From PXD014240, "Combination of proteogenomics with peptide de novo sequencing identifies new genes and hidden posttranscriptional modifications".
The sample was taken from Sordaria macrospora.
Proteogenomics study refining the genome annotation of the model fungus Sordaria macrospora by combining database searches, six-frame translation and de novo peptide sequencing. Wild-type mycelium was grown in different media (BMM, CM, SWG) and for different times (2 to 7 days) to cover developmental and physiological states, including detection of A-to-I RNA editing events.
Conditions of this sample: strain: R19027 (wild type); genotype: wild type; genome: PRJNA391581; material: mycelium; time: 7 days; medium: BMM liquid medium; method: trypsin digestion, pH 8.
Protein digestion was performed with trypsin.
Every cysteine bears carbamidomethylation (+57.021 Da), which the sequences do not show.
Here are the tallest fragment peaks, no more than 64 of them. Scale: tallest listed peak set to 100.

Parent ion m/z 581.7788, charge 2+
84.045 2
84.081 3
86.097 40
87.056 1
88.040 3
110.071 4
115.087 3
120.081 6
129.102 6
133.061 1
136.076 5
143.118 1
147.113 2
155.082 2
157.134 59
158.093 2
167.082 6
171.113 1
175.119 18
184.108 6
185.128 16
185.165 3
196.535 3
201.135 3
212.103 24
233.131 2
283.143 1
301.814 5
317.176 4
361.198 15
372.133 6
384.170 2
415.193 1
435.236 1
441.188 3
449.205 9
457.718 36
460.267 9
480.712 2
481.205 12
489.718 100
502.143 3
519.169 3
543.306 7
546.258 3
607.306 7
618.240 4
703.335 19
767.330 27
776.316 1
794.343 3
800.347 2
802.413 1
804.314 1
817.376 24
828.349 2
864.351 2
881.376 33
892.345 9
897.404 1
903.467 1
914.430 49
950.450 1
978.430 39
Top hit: ALPNCM(ox)VWR
Confidence: 0.99
Next best: n/a
Mods: oxidation on M6; Elemental formula: C50H79N15O13S2; Calculated monoisotopic mass: 1161.5423 Da; Error: +0.6 ppm; Backbone bonds with an ion: 8 of 8; Organism: Sordaria macrospora; Neutral mass: 1161.543 Da
Fragment annotation: 86.097 = immonium L/I | 87.056 = immonium N | 157.134 = a(2) | 158.093 = y(1)-NH3 | 175.119 = y(1) | 184.108 = internal-PN-CO | 185.128 = b(2) | 212.103 = internal-PN | 361.198 = y(2) | 372.133 = internal-PNC | 384.170 = y(5)++ | 441.188 = y(6)++ | 457.718 = y(7)-CH4SO++ | 460.267 = y(3) | 481.205 = y(7)-NH3++ | 489.718 = y(7)++ | 519.169 = internal-PNCM(ox) | 543.306 = y(4)-CH4SO | 546.258 = y(8)++ | 607.306 = y(4) | 618.240 = internal-PNCM(ox)V | 703.335 = y(5)-CH4SO | 767.330 = y(5) | 804.314 = internal-PNCM(ox)VW | 817.376 = y(6)-CH4SO | 864.351 = y(6)-NH3 | 881.376 = y(6) | 914.430 = y(7)-CH4SO | 978.430 = y(7)